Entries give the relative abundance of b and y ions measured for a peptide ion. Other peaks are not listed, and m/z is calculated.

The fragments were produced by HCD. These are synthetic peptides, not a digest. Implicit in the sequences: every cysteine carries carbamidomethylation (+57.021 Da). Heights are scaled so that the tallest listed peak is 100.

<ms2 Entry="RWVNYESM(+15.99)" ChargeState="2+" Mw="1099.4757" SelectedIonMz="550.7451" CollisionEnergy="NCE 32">
<mzs>935.437 848.405 719.362 556.299 545.191 442.256 382.128 343.188 278.653 253.085 166.053</mzs>
<intensities>17 79 35 43 2 17 2 6 1 80 100</intensities>
<ann>"b7" "b6" "b5" "b4" "y4" "b3" "y3" "b2" "b4^2" "y2" "y1"</ann>
</ms2>

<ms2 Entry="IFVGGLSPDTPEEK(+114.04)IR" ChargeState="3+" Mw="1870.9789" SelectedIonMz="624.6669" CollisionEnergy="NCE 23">
<mzs>1285.638 1198.606 1101.553 987.515 986.527 886.467 885.479 879.955 806.420 788.426 756.886 728.376 699.865 674.387 659.383 643.323 599.807 587.355 530.341 493.767 474.271 443.243 417.250 360.228 261.160 175.119</mzs>
<intensities>3 13 1 4 2 7 15 15 100 2 60 10 3 2 2 19 22 3 1 6 2 15 2 8 46 2</intensities>
<ann>"y10" "y9" "y8" "b10" "y7" "b9" "y6" "y15^2" "y14^2" "y5" "y13^2" "y12^2" "y11^2" "b7" "y4" "y10^2" "y9^2" "b6" "y3" "y7^2" "b5" "y6^2" "b4" "b3" "b2" "y1"</ann>
</ms2>

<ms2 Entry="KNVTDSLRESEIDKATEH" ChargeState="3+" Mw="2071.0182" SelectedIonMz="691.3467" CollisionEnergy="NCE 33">
<mzs>1487.734 1259.623 1130.580 972.469 958.982 915.447 894.460 865.913 843.936 815.389 813.410 808.418 757.876 744.370 714.360 700.326 630.315 585.299 558.288 457.204 386.167 342.214 285.119 243.145 156.077</mzs>
<intensities>2 1 2 21 2 13 2 14 3 6 1 2 9 6 2 4 3 9 2 6 11 4 10 5 100</intensities>
<ann>"b13" "b11" "b10" "y17^2" "b17^2" "y16^2" "b16^2" "y15^2" "b15^2" "y14^2" "y7" "b14^2" "y13^2" "b13^2" "y12^2" "y6" "b11^2" "y5" "b5" "y4" "y3" "b3" "y2" "b2" "y1"</ann>
</ms2>

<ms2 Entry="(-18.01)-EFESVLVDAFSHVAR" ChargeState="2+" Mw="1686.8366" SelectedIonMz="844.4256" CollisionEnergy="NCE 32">
<mzs>1300.701 1213.669 1114.600 1001.516 972.467 902.448 787.421 786.403 716.384 715.375 687.335 650.854 607.338 574.251 569.315 557.804 501.262 482.283 475.182 451.728 394.214 388.150 345.224 259.108 246.156 175.119</mzs>
<intensities>5 9 79 85 1 100 45 4 21 1 16 5 4 30 22 16 8 10 42 5 2 41 8 31 11 8</intensities>
<ann>"y12" "y11" "y10" "y9" "b9" "y8" "y7" "b7" "y6" "y13^2" "b6" "y12^2" "y11^2" "b5" "y5" "y10^2" "y9^2" "y4" "b4" "y8^2" "y7^2" "b3" "y3" "b2" "y2" "y1"</ann>
</ms2>

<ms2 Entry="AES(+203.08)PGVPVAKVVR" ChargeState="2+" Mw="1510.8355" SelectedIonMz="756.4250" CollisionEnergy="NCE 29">
<mzs>1021.652 924.599 768.509 511.329 501.351 434.292 384.758 373.256 201.087 175.119</mzs>
<intensities>27 6 100 72 1 1 7 2 11 1</intensities>
<ann>"y10" "y9" "y7" "y10^2" "y4" "y8^2" "y7^2" "y3" "b2" "y1"</ann>
</ms2>

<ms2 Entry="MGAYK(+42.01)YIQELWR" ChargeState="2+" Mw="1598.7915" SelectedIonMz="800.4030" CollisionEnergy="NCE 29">
<mzs>1340.700 1177.636 1007.531 844.468 756.339 731.383 603.325 593.275 589.322 474.282 423.170 361.198 260.106 189.069 175.119</mzs>
<intensities>6 49 100 47 5 36 17 13 4 13 5 22 33 14 10</intensities>
<ann>"y9" "y8" "y7" "y6" "b6" "y5" "y4" "b5" "y8^2" "y3" "b4" "y2" "b3" "b2" "y1"</ann>
</ms2>

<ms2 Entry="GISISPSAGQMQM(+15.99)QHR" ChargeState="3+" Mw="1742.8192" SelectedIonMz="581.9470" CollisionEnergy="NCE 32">
<mzs>1373.605 1286.573 1189.520 1102.488 1031.451 974.430 846.371 787.364 743.848 715.330 687.306 643.790 595.264 587.272 551.748 516.229 458.261 440.236 312.178 258.145 175.119 171.113</mzs>
<intensities>2 6 6 7 15 5 10 21 4 11 75 100 17 8 11 6 3 9 9 19 16 31</intensities>
<ann>"y12" "y11" "y10" "y9" "y8" "y7" "y6" "y14^2" "y13^2" "y5" "y12^2" "y11^2" "y10^2" "y4" "y9^2" "y8^2" "b5" "y3" "y2" "b3" "y1" "b2"</ann>
</ms2>

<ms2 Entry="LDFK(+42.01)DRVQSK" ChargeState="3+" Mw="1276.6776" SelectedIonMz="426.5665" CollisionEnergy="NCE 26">
<mzs>902.505 732.400 617.373 582.804 525.291 451.756 366.704 362.203 234.145 229.118 147.113</mzs>
<intensities>3 8 3 100 77 17 5 1 9 9 5</intensities>
<ann>"y7" "y6" "y5" "y9^2" "y8^2" "y7^2" "y6^2" "y3" "y2" "b2" "y1"</ann>
</ms2>

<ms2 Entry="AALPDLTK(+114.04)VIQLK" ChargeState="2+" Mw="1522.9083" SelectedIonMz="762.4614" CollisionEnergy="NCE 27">
<mzs>1268.757 1264.726 1171.704 1136.667 1056.678 1023.583 943.594 842.546 691.424 634.882 600.408 581.329 501.340 468.245 388.255 260.197 256.166 147.113 143.081</mzs>
<intensities>27 1 3 2 4 1 8 5 21 100 3 1 4 1 3 3 6 3 2</intensities>
<ann>"y10" "b11" "y9" "b10" "y8" "b9" "y7" "y6" "y11^2" "y10^2" "y5" "b6" "y4" "b5" "y3" "y2" "b3" "y1" "b2"</ann>
</ms2>

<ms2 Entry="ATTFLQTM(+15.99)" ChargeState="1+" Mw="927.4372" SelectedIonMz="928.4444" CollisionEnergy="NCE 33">
<mzs>534.292 508.244 421.208 395.159 274.140 267.101 166.053</mzs>
<intensities>23 21 36 29 26 100 53</intensities>
<ann>"b5" "y4" "b4" "y3" "b3" "y2" "y1"</ann>
</ms2>

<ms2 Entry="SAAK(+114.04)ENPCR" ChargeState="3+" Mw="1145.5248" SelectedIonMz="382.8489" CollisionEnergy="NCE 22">
<mzs>715.337 675.288 601.294 546.245 530.254 494.735 472.251 459.217 432.202 358.172 335.150 301.151 236.629 230.114 216.605 175.119 159.076</mzs>
<intensities>5 18 8 18 6 54 4 13 100 7 8 3 2 4 45 7 34</intensities>
<ann>"b6" "y5" "b5" "y4" "y8^2" "y7^2" "b4" "y6^2" "y3" "b6^2" "y2" "b5^2" "b4^2" "b3" "y3^2" "y1" "b2"</ann>
</ms2>

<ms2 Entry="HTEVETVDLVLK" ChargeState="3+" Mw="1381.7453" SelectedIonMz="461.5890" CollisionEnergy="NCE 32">
<mzs>911.411 787.492 697.315 686.445 596.267 587.376 472.349 467.225 368.156 359.265 349.161 260.197 239.114 147.113</mzs>
<intensities>7 31 20 31 45 100 26 81 42 20 4 46 28 25</intensities>
<ann>"b8" "y7" "b6" "y6" "b5" "y5" "y4" "b4" "b3" "y3" "b6^2" "y2" "b2" "y1"</ann>
</ms2>